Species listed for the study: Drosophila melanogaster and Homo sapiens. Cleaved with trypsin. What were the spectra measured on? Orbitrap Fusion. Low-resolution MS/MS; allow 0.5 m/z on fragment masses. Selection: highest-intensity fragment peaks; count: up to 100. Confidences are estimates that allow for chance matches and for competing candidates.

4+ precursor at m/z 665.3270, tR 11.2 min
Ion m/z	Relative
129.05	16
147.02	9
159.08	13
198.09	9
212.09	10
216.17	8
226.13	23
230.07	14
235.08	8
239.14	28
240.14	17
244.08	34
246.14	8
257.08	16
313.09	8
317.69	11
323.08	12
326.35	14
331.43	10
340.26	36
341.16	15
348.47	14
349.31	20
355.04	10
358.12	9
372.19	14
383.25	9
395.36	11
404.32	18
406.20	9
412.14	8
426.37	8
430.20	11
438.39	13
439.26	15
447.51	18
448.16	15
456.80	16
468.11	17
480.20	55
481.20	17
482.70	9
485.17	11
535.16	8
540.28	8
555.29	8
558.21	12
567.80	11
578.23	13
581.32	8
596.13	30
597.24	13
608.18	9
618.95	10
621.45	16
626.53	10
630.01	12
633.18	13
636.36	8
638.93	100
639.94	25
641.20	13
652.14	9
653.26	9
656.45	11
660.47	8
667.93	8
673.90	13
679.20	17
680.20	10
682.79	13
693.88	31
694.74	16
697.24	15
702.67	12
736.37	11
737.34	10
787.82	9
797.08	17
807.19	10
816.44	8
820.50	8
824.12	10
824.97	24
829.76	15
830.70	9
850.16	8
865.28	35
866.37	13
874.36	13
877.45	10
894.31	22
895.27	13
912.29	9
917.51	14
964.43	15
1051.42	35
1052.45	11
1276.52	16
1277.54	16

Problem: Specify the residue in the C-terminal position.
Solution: Lysine, symbol K.

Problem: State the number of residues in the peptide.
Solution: 23 residues in total.

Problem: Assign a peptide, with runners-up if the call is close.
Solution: THTQQTQSVDQQPQSVEQQPHVK (confidence 0.99)

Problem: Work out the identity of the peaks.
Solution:
147.02  y1 +K
246.14  y2 +V
383.25  y3 +H
480.20  y4 +P
608.18  y5 +Q
736.37  y6 +Q
865.28  y7 +E
964.43  y8 +V
1051.42  y9 +S
1276.52  y11 +PQ
638.93  y11^2
702.67  y12^2 +Q
874.36  y15^2 +VDQ
917.51  y16^2 +S
468.11  b4
596.13  b5 +Q
697.24  b6 +T
912.29  b8 +QS
456.80  b8^2
581.32  y10-H2O^2
693.88  y12-H2O^2
679.20  b6-H2O
894.31  b8-H2O
481.20  y4 13C
597.24  b5 13C
866.37  y7 13C
1052.45  y9 13C
1277.54  y11 13C

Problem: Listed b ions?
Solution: b4, b5, b6 and b8.

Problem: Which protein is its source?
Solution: HLH106 (SREBP, Q24146, Drosophila melanogaster), residues 62 to 84.